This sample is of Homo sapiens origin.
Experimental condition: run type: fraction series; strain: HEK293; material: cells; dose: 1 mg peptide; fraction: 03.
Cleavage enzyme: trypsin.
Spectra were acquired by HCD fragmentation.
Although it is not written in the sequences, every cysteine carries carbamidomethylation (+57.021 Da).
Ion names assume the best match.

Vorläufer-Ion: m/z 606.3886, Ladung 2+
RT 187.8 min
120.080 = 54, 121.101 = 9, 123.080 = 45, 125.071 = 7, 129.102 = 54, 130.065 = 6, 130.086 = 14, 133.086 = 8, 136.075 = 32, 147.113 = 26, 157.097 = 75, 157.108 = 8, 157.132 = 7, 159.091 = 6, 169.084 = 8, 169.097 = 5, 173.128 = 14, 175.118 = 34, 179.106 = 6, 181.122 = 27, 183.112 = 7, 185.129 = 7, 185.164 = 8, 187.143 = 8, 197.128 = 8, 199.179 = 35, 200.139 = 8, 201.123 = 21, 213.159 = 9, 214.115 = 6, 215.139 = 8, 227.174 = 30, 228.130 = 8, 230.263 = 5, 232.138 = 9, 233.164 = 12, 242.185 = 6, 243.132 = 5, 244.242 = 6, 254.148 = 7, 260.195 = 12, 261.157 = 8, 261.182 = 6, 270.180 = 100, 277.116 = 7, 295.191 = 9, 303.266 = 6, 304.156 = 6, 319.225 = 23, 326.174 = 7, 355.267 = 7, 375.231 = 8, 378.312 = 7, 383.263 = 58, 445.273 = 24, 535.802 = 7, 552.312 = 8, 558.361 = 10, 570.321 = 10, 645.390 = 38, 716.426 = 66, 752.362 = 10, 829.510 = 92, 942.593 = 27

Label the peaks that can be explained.
y1 +K at 147.113; y2 +L at 260.195; y4 +GQ at 445.273; y5 +I at 558.361; y6 +S at 645.390; y7 +A at 716.426; y8 +I at 829.510; y9 +I at 942.593; b1 +(carb)-L at 157.097; b2 +L at 270.180; b3 +I at 383.263; y1-NH3 at 130.086; a1 at 129.102; a2 at 242.185; a3 at 355.267; int(IA-CO) at 157.132; int(SI-CO) at 173.128; int(SI-H2O) at 183.112; int(IA) at 185.129; int(LI-CO) at 199.179; int(SI) at 201.123; int(LI) at 227.174

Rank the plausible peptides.
* (carb)-LLIIASIGQLK: confident

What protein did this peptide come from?
Tubulin-specific chaperone E (TBCE, Q15813), residues 356 to 366.

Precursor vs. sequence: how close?
Compared with the calculated m/z (606.3897), the error amounts to -1.9 ppm.

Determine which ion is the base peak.
The peak at m/z 270.180 is assigned to b2, which represents the first 2 residues (LL), charge 1+.

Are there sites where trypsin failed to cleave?
No missed cleavages.